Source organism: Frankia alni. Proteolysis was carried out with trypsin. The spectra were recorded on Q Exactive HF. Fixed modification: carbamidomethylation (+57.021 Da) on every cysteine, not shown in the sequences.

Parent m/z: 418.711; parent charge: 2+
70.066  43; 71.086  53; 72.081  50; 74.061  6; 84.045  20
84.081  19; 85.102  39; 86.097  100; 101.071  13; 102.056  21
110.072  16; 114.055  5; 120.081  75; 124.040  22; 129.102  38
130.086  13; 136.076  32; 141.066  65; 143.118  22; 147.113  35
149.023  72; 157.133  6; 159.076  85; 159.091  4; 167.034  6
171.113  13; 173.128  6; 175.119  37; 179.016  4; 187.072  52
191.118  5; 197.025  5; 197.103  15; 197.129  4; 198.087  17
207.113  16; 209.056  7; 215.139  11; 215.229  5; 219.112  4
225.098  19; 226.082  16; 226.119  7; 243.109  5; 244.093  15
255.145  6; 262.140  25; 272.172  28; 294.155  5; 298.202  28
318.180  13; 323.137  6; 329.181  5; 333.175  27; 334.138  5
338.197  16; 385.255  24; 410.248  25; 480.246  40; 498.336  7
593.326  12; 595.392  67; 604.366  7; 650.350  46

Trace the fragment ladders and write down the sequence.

The 2+ precursor at m/z 418.711 corresponds to a neutral mass of 835.407 Da.

y series, read from the C-terminus, starting from water plus a proton (19.018):
y1 147.113: +128.095 = K
y2 262.140: +115.027 = D
y3 333.175: +71.035 = A
y4 480.246: +147.071 = F
y5 593.326: +113.080 = L/I
y6 650.350: +57.024 = G
Last y -> MH+ (whole peptide): 186.06 = perhaps W, or A + D, or E + G (order unknown)

The b series goes from the N-terminus, and its starting value is a proton (1.007):
b? 187.072: +186.065 = perhaps W, or A + D, or E + G (order unknown)
b? 244.093: +57.021 = G

Combined: [186.065 Da]GLFADK. These steps give only the mass of each gap. I and L are not distinguished.

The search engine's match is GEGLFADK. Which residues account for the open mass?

The gap of 186.065 is GE, calculated 186.064.
Total: 835.408 Da calculated, 835.407 Da from the precursor.

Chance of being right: 99%
Ions assigned: immonium E-H2O = 84.045; immonium K-NH3 = 84.081; immonium L/I = 86.097; immonium E = 102.056; immonium F = 120.081; y1-H2O = 129.102; y1-NH3 = 130.086; y1 = 147.113; a2 = 159.076; b2 = 187.072; b3-H2O = 226.082; b3 = 244.093; y2 = 262.140; int(GLF) = 318.180; y3 = 333.175; int(FAD) = 334.138; y4 = 480.246; y5 = 593.326; y6 = 650.350